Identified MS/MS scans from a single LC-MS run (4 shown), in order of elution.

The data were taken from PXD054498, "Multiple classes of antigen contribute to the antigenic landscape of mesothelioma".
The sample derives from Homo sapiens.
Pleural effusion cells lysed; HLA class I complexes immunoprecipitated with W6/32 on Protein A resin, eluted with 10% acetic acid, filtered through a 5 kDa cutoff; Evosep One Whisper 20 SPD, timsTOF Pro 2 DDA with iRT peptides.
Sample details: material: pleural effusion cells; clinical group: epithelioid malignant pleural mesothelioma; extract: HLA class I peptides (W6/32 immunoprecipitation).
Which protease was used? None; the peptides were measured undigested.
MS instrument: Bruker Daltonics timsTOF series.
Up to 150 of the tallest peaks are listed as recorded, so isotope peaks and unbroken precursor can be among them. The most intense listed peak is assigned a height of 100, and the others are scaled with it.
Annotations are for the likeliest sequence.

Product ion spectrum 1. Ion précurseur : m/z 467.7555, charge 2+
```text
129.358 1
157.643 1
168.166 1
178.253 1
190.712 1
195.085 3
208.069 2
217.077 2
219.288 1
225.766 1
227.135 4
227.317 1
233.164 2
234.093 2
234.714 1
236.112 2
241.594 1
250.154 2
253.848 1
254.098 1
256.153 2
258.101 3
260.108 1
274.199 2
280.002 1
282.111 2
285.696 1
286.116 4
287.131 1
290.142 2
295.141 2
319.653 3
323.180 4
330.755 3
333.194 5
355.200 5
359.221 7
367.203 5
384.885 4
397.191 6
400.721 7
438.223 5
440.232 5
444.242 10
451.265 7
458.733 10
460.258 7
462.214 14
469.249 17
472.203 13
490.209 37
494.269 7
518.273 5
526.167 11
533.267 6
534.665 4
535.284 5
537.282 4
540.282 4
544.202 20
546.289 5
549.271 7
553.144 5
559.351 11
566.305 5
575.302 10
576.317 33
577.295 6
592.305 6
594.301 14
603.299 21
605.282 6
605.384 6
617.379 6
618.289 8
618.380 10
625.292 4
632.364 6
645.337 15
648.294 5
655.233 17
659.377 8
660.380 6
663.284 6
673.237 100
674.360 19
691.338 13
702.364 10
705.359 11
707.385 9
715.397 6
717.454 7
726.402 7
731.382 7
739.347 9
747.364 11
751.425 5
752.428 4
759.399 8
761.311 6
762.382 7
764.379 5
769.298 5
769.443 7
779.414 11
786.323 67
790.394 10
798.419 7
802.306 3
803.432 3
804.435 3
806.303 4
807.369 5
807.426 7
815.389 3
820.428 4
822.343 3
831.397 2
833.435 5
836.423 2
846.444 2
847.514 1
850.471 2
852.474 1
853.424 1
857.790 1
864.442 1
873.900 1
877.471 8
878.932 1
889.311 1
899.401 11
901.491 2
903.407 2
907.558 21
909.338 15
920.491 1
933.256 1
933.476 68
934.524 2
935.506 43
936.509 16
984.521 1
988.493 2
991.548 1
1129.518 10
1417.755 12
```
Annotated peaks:
- 877.471: y8
- 195.085: b2
- 282.111: b3
- 490.209: b5
- 603.299: b6
- 702.364: b7
- 803.432: b8
- 472.203: b5-18
- 462.214: a5
- 575.302: a6
- 674.360: a7
- 458.733: parent-18^2
- 804.435: b8 iso1
Candidate: GHSAHIVTL (confidence 0.90)
PTMs: none | Backbone bonds with an ion: 7 of 8

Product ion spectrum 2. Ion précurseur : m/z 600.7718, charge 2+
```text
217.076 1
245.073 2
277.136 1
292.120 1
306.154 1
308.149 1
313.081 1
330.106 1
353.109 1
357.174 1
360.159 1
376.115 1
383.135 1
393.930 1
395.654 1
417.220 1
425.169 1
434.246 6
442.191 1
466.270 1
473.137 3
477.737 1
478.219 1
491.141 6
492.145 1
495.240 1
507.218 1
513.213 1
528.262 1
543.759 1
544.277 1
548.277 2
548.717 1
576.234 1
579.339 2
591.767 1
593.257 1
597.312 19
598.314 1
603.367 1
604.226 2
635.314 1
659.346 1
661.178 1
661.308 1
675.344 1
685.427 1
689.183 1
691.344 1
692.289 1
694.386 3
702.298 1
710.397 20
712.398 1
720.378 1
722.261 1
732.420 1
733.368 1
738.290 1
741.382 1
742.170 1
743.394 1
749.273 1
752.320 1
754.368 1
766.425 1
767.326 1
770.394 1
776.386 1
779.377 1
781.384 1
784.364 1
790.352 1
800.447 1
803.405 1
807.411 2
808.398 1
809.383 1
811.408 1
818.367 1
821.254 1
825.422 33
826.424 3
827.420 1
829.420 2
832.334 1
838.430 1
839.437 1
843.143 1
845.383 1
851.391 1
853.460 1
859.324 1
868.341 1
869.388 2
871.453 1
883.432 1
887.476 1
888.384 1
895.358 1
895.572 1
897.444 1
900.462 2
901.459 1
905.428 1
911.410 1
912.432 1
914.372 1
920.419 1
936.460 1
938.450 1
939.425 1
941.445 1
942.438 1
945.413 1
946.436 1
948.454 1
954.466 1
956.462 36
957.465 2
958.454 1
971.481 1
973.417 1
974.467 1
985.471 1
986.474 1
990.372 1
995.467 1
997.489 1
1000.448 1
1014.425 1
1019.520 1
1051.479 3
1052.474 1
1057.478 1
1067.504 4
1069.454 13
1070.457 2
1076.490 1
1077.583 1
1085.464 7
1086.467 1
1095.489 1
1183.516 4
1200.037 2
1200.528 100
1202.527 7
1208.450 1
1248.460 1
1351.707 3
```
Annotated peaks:
- 306.154: y2
- 434.246: y3
- 597.312: y4
- 710.397: y5
- 825.422: y6
- 956.462: y7
- 245.073: b2
- 376.115: b3
- 491.141: b4
- 604.226: b5
- 1051.479: b8
- 417.220: y3-17
- 807.411: y6-18
- 808.398: y6-17
- 938.450: y7-18
- 939.425: y7-17
- 749.273: b6-18
- 576.234: a5
- 591.767: parent-18^2
- 1200.528: parent
- 360.159: internal MDL
- 492.145: b4 iso1
- 598.314: y4 iso1
- 826.424: y6 iso1
- 827.420: y6 iso2
- 957.465: y7 iso1
- 958.454: y7 iso2
- 1052.474: b8 iso1
Candidate: DEMDLYKRM (confidence 0.99)
PTMs: none | Backbone bonds with an ion: 7 of 8

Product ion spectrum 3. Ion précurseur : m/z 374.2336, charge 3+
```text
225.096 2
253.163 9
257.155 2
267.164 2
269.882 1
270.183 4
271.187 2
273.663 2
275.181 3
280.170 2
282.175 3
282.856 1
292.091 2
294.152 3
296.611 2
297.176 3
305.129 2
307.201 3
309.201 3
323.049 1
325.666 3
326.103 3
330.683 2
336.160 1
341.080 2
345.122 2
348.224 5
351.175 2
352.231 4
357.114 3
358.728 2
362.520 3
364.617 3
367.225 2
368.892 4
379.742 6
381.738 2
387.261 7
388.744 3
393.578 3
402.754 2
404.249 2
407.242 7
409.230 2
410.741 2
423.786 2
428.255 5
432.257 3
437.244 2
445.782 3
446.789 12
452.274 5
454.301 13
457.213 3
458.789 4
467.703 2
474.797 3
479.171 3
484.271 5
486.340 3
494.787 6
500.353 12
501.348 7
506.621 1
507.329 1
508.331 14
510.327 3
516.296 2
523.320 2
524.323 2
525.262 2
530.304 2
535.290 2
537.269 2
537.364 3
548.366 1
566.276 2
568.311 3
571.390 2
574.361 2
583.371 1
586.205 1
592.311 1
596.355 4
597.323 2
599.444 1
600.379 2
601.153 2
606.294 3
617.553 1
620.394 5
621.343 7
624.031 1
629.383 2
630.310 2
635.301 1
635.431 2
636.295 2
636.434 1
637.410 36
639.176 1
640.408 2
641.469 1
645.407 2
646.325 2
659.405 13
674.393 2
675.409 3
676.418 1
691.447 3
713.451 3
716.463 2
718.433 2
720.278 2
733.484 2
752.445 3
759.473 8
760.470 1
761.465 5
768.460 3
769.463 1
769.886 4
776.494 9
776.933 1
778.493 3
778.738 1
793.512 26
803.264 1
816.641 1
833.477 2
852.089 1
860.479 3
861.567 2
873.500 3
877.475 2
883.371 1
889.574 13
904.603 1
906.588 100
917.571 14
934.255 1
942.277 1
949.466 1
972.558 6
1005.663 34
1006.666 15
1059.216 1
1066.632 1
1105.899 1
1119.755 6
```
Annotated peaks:
- 500.353: y4
- 637.410: y5
- 793.512: y6
- 906.588: y7
- 1005.663: y8
- 621.343: b5
- 388.744: y6-17^2
- 889.574: y7-17
- 873.500: b7-17
- 972.558: b8-17
- 501.348: y4 iso1
- 1006.666: y8 iso1
Candidate: DVIRHIRVI (confidence 0.99)
PTMs: none | Backbone bonds with an ion: 5 of 8

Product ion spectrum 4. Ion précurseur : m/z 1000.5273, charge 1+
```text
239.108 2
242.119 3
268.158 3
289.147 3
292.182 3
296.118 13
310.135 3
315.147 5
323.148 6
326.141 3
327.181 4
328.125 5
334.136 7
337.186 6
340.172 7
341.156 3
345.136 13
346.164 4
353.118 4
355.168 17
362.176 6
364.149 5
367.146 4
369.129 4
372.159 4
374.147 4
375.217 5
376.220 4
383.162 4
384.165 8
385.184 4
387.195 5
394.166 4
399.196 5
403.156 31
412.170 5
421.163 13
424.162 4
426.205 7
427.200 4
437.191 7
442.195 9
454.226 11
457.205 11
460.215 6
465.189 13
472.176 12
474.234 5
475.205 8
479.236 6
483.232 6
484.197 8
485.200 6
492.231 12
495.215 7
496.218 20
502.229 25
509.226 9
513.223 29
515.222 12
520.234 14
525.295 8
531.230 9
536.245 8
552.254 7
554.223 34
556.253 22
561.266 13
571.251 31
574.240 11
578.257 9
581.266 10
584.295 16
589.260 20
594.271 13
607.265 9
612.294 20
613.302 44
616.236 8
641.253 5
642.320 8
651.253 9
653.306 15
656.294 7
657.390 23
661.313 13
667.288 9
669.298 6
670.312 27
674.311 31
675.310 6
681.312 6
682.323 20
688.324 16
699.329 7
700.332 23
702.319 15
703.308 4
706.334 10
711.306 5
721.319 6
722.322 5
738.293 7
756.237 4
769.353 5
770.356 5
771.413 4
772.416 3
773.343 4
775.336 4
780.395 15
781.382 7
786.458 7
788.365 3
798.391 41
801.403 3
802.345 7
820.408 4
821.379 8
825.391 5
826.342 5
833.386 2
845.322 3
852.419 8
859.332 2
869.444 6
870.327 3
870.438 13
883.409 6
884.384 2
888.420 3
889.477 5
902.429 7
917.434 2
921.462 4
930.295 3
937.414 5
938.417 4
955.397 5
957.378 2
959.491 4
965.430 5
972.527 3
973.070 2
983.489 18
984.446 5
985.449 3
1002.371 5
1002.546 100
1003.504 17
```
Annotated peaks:
- 771.413: y8
- 345.136: b3
- 442.195: b4
- 513.223: b5
- 612.294: b6
- 699.329: b7
- 798.391: b8
- 869.444: b9
- 495.215: b5-18
- 594.271: b6-18
- 681.312: b7-18
- 780.395: b8-18
- 781.382: b8-17
- 852.419: b9-17
- 584.295: a6
- 983.489: parent-17
- 772.416: y8 iso1
Candidate: TQDPAVSVAL (confidence 0.99)
PTMs: none | Backbone bonds with an ion: 8 of 9